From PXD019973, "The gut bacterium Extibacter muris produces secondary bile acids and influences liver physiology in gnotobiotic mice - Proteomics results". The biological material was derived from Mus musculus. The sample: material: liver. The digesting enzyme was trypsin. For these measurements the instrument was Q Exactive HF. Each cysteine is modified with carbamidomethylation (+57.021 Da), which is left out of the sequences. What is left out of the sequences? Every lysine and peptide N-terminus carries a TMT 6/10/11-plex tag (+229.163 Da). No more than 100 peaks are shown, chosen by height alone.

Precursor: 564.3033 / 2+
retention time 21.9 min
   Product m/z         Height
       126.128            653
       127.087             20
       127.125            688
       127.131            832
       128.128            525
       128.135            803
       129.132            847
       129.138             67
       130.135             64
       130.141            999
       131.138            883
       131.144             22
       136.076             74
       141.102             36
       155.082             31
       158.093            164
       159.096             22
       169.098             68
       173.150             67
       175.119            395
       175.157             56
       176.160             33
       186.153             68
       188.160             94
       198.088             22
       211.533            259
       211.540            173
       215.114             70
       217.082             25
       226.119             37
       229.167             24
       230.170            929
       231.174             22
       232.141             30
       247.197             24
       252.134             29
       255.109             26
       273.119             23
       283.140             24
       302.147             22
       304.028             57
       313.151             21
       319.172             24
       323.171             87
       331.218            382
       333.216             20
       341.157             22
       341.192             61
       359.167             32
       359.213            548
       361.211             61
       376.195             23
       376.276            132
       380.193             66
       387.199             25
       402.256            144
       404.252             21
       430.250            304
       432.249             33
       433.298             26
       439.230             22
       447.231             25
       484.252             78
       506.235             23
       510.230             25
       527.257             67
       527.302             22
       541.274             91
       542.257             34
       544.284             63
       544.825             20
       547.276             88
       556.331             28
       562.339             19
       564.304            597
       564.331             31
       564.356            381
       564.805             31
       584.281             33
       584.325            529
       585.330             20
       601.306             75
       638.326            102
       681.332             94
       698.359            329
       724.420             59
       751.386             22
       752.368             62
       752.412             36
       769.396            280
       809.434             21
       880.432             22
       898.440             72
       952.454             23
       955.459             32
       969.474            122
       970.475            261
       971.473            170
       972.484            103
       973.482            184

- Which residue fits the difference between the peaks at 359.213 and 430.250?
  Measured gap 71.037 versus residue mass 71.037: a match to alanine (A).

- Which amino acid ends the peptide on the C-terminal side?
  That is arginine (R).

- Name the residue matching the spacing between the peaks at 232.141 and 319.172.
  A difference of 87.031 is observed; it matches serine (S), residue mass 87.032.

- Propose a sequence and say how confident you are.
  #1 EAPGPAGSGR [very high, 99%]

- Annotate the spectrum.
  - reporter ion, 126.128
- PG-CO internal, 127.087
- reporter ion, 127.125
- reporter ion, 127.131
- reporter ion, 128.128
- reporter ion, 128.135
- reporter ion, 129.132
- reporter ion, 129.138
- reporter ion, 130.135
- reporter ion, 130.141
- reporter ion, 131.138
- reporter ion, 131.144
- AP-CO internal, 141.102
- PG internal, 155.082
- y1-NH3+, 158.093
- y1-NH3+ 13C, 159.096
- AP internal, 169.098
- y1+, 175.119
- y2-NH3+, 215.114
- APG internal, 226.119
- cleaved tag, 230.170
- cleaved tag 13C, 231.174
- y2+, 232.141
- PGP internal, 252.134
- AGSG internal, 273.119
- GPAG internal, 283.140
- y3-NH3+, 302.147
- PAGS internal, 313.151
- y3+, 319.172
- APGP internal, 323.171
- a1+, 331.218
- y4-NH3+, 359.167
- b1+, 359.213
- y4+, 376.195
- PGPAG internal, 380.193
- a2+, 402.256
- b2+, 430.250
- y5+, 447.231
- y6-NH3+, 527.257
- b3+, 527.302
- y6+, 544.284
- a4+, 556.331
- precursor++, 564.304
- precursor++ 13C, 564.805
- y7-NH3+, 584.281
- b4+, 584.325
- b4+ 13C, 585.330
- y7+, 601.306
- y8-NH3+, 681.332
- y8+, 698.359
- a6+, 724.420
- y9-H2O+, 751.386
- y9-NH3+, 752.368
- b6+, 752.412
- y9+, 769.396
- b7+, 809.434